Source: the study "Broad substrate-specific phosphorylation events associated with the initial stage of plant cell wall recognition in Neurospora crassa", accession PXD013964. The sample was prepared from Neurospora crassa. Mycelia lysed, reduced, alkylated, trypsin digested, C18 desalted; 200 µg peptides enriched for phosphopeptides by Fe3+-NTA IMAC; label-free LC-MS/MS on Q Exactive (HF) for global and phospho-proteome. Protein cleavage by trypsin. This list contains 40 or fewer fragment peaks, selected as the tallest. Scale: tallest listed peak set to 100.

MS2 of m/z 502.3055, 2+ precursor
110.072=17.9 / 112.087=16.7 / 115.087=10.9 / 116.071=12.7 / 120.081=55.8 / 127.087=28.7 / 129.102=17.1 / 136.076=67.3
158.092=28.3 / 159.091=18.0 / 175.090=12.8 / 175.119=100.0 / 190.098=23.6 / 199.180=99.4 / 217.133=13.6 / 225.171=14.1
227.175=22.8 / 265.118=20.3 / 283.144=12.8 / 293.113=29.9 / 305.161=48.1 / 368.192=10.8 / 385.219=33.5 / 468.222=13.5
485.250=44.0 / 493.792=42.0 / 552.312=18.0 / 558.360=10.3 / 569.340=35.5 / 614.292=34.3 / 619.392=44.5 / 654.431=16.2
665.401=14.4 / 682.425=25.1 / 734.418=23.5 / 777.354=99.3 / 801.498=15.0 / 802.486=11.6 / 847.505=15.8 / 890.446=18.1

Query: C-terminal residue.
R = arginine.

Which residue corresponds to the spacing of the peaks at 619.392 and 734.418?
Gap: 115.026 | Match: aspartate (D) | Residue mass: 115.027

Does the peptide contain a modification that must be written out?
No modification to report.

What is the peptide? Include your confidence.
#1 RLDIAIFR 99%

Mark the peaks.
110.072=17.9 ? / 112.087=16.7 imm R-NH3 / 115.087=10.9 ? / 116.071=12.7 ? / 120.081=55.8 imm F / 127.087=28.7 ? / 129.102=17.1 ? / 136.076=67.3 ?
158.092=28.3 y1-NH3 / 159.091=18.0 ? / 175.090=12.8 ? / 175.119=100.0 y1 / 190.098=23.6 ? / 199.180=99.4 ? / 217.133=13.6 ? / 225.171=14.1 ?
227.175=22.8 ? / 265.118=20.3 ? / 283.144=12.8 ? / 293.113=29.9 ? / 305.161=48.1 y2-NH3 / 368.192=10.8 b3-NH3 / 385.219=33.5 b3 / 468.222=13.5 ?
485.250=44.0 ? / 493.792=42.0 prec-NH3 2+ / 552.312=18.0 b5-NH3 / 558.360=10.3 ? / 569.340=35.5 b5 / 614.292=34.3 ? / 619.392=44.5 y5 / 654.431=16.2 a6
665.401=14.4 b6-NH3 / 682.425=25.1 b6 / 734.418=23.5 y6 / 777.354=99.3 ? / 801.498=15.0 ? / 802.486=11.6 ? / 847.505=15.8 y7 / 890.446=18.1 ?

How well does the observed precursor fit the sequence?
The computed m/z is 502.3060; the error is therefore -1.0 ppm.

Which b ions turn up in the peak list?
b3, b5 and b6.